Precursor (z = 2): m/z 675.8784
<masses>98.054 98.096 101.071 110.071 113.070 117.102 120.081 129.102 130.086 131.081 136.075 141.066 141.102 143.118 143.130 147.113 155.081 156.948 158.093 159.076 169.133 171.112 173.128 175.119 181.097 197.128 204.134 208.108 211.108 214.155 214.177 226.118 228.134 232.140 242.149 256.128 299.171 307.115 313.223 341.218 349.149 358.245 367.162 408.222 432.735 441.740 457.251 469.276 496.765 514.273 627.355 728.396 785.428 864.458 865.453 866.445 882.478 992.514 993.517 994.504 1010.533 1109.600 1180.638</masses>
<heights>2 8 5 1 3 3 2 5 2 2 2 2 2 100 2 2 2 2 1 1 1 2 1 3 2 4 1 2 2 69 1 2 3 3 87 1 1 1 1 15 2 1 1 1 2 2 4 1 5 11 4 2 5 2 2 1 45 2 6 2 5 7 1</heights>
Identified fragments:
* 143.118 = a1
* 242.149 = b2
* 214.155 = a2
* 882.478 = y9
* 341.218 = b3
* 514.273 = y5
* 1109.600 = y11
* 993.517 = y10-NH3
* 1010.533 = y10
* 785.428 = y8
* 496.765 = y10-H2O++
* 101.071 = Imm-Q
* 457.251 = y4
* 627.355 = y6
* 175.119 = y1
* 232.140 = y2
* 228.134 = internal VQ
* 441.740 = y9++
* 865.453 = y9-NH3
* 728.396 = y7
* 131.081 = internal GT-CO
* 171.112 = b1
* 864.458 = y9-H2O
* 226.118 = internal QP
* 432.735 = y9-H2O++
* 155.081 = internal PG
* 141.066 = internal GT-H2O
* 256.128 = internal PGT
* 1180.638 = y12
* 158.093 = y1-NH3
* 313.223 = a3
* 299.171 = internal AVQ
* 469.276 = b4
* 159.076 = internal GT
Peptide call: (cam)-IAVQPGTLGPQGR
Confidence: 0.85
Explained intensity: 87%; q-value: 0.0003; Residues the ladder does not order: P10-Q11

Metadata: The sample: genotype: wild type. Digestion enzyme: trypsin. The spectra were recorded with HCD fragmentation.